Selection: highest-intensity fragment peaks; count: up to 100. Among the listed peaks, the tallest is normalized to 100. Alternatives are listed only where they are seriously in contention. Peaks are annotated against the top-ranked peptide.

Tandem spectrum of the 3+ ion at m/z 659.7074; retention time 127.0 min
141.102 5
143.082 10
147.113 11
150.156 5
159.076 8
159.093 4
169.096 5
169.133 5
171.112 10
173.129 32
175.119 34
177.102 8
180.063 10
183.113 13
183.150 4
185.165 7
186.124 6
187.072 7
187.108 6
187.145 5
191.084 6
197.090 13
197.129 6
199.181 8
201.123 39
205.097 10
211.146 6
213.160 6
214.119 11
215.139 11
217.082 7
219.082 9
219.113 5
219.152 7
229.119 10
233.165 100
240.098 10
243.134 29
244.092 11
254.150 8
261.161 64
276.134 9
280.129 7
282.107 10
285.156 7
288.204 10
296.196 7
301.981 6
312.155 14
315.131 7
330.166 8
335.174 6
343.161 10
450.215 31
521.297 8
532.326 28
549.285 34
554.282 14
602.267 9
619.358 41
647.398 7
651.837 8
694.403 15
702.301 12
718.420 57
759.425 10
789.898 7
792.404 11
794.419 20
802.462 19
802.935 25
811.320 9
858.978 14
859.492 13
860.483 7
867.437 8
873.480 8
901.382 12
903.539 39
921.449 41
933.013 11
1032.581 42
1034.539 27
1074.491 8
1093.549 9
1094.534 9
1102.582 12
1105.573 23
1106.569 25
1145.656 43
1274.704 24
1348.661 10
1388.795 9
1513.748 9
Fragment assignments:
175.119,y1
288.204,y2
532.326,y4
619.358,y5
718.420,y6
903.539,y7
1032.581,y8
1145.656,y9
1274.704,y10
694.403,y11++
858.978,y14++
261.161,b2
233.165,a2
312.155,ISE-H2O internal
330.166,ISE internal
Possible peptides:
  IFISELELEK(cam)VSPFIR (confidence 0.90)
Molecular formula: C93H149N21O26 | Precursor mass error: +1.1 ppm | Intensity explained: 37% | Backbone bonds with an ion: 11 of 15 | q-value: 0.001 | Neutral mass: 1976.100 Da | Order not shown by the fragments: I1-F2, I3-E5, P13-F14

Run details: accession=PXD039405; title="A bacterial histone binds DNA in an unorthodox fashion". Recorded for this sample: organism: Bdellovibrio bacteriovorus; material: cells; extract: whole cell extract; method: Q Exactive, HCD, 120 min gradient. Proteins were proteolysed with trypsin. Frag. method: HCD.